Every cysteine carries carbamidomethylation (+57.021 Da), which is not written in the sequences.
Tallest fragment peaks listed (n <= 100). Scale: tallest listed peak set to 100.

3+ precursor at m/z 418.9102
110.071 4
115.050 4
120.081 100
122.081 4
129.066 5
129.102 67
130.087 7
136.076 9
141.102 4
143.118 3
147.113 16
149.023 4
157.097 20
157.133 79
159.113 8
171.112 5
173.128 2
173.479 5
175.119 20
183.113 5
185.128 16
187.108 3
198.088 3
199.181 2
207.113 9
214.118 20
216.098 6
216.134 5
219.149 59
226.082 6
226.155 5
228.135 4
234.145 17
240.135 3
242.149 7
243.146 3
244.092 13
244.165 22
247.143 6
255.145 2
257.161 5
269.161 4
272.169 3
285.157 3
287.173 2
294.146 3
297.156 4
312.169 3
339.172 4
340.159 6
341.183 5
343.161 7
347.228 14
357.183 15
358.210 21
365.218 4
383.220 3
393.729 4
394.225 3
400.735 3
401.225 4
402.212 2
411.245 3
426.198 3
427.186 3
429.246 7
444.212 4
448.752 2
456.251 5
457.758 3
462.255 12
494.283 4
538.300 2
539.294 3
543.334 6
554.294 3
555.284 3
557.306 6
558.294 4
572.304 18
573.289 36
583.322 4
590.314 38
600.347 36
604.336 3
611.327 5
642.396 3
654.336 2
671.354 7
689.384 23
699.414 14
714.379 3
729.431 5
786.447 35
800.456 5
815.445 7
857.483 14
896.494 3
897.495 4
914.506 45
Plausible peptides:
#1 ALGVGASVK[+114.0429]NPK (99%)
Molecular formula: C54H95N17O17
Calculated mass: 1253.7092 Da
Precursor mass error: -0.3 ppm
Bonds covered: 10 of 11
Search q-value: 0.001
From protein: Peroxisomal multifunctional enzyme type 2 (Hsd17b4, P51660)
Position in protein: 347-358
Measured neutral mass: 1253.709 Da
Termini: one end was not made by the enzyme
Interpreted peaks:
y1-H2O	129.102
y1-NH3	130.087
y1	147.113
a2	157.133
b2	185.128
internal GAS-H2O	198.088
internal GVG	214.118
internal GAS	216.098
y2-H2O	226.155
internal VGA	228.135
b3	242.149
y2	244.165
internal GVGA	285.157
y3-NH3	341.183
y3	358.210
y6++	393.729
y7++	429.246
y8-H2O++	448.752
y8++	457.758
b7-H2O	538.300
y4-NH3	583.322
y4	600.347
y5	699.414
y6	786.447
y7	857.483
y8-H2O	896.494
y8	914.506

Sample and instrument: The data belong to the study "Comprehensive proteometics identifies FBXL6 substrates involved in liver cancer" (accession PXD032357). Biological source: Mus musculus. Experimental condition: material: liver tissue; health: tumour-adjacent tissue. Proteins were digested with trypsin. Fragment spectra were generated by HCD and measured on Orbitrap Fusion.